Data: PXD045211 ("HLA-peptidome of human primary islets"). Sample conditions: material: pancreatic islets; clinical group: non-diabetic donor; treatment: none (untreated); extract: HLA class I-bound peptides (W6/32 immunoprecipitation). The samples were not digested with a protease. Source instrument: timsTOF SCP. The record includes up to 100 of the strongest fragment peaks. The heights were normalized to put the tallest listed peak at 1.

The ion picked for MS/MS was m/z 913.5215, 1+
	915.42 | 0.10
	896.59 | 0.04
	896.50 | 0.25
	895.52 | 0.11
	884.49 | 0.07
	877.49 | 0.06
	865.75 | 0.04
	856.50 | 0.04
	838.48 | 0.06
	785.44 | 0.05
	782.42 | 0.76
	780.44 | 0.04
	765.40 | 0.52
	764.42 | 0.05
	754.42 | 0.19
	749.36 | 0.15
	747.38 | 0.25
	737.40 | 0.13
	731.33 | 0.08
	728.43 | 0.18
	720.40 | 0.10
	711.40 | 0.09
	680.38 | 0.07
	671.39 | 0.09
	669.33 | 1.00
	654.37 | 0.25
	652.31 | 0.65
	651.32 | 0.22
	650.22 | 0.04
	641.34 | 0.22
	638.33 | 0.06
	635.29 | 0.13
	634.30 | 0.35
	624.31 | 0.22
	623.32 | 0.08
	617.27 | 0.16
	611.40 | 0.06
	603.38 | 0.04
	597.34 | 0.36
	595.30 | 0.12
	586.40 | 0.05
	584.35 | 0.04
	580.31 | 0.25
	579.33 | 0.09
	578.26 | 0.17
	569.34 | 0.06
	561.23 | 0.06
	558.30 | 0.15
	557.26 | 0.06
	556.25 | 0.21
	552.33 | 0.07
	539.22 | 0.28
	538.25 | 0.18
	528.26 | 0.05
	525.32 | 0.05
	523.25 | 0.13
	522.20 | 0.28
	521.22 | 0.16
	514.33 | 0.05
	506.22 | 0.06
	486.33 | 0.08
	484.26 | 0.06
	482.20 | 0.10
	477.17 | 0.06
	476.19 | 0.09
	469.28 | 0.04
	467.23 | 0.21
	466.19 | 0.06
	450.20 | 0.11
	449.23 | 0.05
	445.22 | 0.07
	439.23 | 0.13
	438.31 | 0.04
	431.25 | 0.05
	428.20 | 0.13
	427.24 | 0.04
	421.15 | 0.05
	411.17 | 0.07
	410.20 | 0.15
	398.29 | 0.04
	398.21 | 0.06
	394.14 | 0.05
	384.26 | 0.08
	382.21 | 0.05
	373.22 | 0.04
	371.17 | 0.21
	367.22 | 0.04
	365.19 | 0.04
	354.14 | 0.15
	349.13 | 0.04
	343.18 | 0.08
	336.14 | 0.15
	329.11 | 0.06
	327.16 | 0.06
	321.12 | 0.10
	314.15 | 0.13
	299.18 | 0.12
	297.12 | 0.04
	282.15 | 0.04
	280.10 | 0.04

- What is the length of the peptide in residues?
  Peptide length = 9 residues.

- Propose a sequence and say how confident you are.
  GQGQGQLLI
Confidence: 99%

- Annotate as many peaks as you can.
  669.33 -> b7 | 782.42 -> b8 | 652.31 -> b7-NH3 | 765.40 -> b8-NH3 | 539.22 -> b6-NH3 | 654.37 -> y6-NH3 | 896.50 -> parent-NH3 | 641.34 -> a7 | 651.32 -> b7-H2O | 371.17 -> b4 | 556.25 -> b6 | 754.42 -> a8 | 538.25 -> b6-H2O | 728.43 -> y7 | 354.14 -> b4-NH3 | 314.15 -> QGQ internal | 428.20 -> b5 | 299.18 -> GQL internal | 895.52 -> parent-H2O | 711.40 -> y7-NH3 | 486.33 -> y4 | 343.18 -> a4 | 411.17 -> b5-NH3 | 557.26 -> b6 iso1 | 764.42 -> b8-H2O | 856.50 -> y8

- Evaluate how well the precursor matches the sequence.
  Calculated m/z: 913.5102; error: +12.4 ppm.